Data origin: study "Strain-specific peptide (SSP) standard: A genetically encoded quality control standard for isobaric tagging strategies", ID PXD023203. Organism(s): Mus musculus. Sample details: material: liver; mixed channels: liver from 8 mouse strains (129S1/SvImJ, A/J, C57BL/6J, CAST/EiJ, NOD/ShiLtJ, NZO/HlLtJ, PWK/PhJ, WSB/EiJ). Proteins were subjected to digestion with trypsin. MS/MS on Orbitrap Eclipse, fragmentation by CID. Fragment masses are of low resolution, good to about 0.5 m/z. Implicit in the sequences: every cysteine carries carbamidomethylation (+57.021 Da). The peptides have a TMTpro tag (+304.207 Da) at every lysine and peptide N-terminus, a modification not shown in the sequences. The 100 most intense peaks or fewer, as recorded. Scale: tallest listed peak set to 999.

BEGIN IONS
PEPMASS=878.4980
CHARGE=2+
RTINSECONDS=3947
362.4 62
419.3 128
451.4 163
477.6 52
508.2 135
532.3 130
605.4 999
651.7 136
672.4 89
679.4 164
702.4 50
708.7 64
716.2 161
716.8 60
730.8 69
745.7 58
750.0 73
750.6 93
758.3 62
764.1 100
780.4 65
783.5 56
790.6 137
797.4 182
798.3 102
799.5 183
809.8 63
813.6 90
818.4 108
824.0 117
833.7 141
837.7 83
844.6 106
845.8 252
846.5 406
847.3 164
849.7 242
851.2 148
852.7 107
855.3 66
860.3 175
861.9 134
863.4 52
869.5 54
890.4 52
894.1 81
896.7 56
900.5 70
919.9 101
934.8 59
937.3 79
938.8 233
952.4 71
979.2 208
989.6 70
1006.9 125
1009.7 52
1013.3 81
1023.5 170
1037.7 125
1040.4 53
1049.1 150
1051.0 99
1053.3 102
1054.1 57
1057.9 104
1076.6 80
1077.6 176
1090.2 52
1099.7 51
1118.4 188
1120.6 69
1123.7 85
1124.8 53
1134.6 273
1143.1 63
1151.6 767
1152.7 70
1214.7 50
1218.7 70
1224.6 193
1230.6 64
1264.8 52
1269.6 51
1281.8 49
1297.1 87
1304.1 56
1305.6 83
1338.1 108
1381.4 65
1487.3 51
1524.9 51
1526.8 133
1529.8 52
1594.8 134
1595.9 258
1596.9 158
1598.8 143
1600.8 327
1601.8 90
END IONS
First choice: NLFASEGQPGK, 99%
Chemical formula: C66[13C]14H128N16[15N]4O23; Matched intensity: 30%; Bonds covered: 8 of 10; Precursor neutral mass: 1754.981 Da; Specificity: one end was not made by the enzyme; Order not fixed by the main ion series: A4-E6
What each peak is:
| m/z | ion |
|---|---|
| 451.4 | y1 |
| 508.2 | y2 |
| 605.4 | y3 |
| 790.6 | y5 |
| 1077.6 | y8 |
| 1224.6 | y9 |
| 419.3 | b1 |
| 532.3 | b2 |
| 679.4 | b3 |
| 1023.5 | b7 |
| 1151.6 | b8 |
| 1305.6 | b10 |
| 1134.6 | b8-17 |
| 1230.6 | b9-18 |
| 869.5 | parent-18^2 |
| 1152.7 | b8 iso1 |